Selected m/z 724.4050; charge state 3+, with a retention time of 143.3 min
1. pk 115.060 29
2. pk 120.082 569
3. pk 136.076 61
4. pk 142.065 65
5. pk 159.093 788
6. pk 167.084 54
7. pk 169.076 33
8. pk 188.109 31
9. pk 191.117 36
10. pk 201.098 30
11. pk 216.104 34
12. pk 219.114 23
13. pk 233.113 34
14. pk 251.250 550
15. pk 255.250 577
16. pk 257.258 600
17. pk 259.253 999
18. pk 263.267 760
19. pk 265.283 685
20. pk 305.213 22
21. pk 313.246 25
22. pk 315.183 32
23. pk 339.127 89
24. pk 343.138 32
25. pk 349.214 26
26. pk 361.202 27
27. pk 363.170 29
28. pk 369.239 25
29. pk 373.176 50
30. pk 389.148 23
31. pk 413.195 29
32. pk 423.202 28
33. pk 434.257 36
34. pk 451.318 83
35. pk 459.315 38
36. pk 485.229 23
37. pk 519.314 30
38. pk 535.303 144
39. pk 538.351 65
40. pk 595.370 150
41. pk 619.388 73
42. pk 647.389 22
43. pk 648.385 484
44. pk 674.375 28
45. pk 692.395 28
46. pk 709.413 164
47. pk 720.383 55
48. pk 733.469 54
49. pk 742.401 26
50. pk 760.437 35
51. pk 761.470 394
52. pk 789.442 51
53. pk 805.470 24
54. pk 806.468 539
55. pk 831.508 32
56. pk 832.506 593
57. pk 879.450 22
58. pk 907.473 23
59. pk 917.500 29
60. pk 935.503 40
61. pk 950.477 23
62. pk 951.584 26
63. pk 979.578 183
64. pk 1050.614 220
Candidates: {"(tmtpro)-ETIIAFAWEPNGSK(tmtpro)": "99%"}
Formula: C88[13C]14H157N19[15N]4O28 | Monoisotopic mass: 2170.1920 Da | Bond coverage: 13 of 13 | From protein: Eukaryotic translation initiation factor 3 subunit B (Eif3b, A0A3L7HQ14) | Taxon: Cricetulus griseus
Peak assignments: immonium F 120.082, immonium W 159.093, int. AF-CO 191.117, int. AF 219.114, whole tag 305.213, b1 434.257, y1 451.318, b2 535.303, y2 538.351, y3 595.370, b3 648.385, y4-NH3 692.395, y4 709.413, b4 761.470, y5-NH3 789.442, y5 806.468, b5 832.506, y6-H2O 917.500, y6 935.503, a6 951.584, b6 979.578, b7 1050.614

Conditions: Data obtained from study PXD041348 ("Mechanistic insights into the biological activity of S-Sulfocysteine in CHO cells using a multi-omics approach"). Source organism: Cricetulus griseus. Sample details: run type: fraction series; strain: CHO-K1 GS; material: cells; extract: tryptic peptides, high pH reversed-phase fraction; fraction: fraction 3. For digestion, trypsin was used. Instrument used: timsTOF Pro.